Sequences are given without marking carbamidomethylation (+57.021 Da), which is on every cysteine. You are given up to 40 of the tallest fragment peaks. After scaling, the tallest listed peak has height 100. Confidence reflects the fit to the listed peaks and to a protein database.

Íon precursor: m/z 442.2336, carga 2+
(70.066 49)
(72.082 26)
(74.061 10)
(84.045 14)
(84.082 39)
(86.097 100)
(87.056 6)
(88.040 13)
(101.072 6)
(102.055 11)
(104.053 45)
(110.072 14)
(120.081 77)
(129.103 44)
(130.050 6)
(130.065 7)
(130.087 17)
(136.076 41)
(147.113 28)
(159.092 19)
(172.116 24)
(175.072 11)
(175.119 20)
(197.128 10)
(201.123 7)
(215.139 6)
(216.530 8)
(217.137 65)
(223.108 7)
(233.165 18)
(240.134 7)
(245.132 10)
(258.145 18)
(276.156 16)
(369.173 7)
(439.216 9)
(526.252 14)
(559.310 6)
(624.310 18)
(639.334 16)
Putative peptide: MLLSYEK, probability 99%
Modified residues: none | Elemental formula: C40H66N8O12S | Theoretical neutral mass: 882.4521 Da | Mass error: +0.6 ppm | Matched intensity: 57% | Bond coverage: 5 of 6 | Protein match: Steroid dehydrogenase (A0A068Y2P2) | Residues: 173-179 | Observed mass: 882.453 Da | Residues the ladder does not order: M1-L2
Ion assignments:
84.045: Imm-E-H2O
84.082: Imm-K-NH3
86.097: Imm-L/I
102.055: Imm-E
104.053: Imm-M
129.103: y1-H2O
130.087: y1-NH3
136.076: Imm-Y
147.113: y1
201.123: LS internal
217.137: a2
245.132: b2
258.145: y2-H2O
276.156: y2
439.216: y3
526.252: y4
639.334: y5

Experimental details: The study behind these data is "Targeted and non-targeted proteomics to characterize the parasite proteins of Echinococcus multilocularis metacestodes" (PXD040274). Sample: Echinococcus multilocularis. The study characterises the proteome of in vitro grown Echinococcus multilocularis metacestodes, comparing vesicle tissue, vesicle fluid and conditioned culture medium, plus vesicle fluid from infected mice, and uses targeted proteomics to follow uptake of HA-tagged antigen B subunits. Recorded for this sample: material: metacestode vesicle tissue; method: nanoLC C18, Q Exactive, data-dependent label-free. For digestion, trypsin was used. The technique used to fragment the peptides was HCD.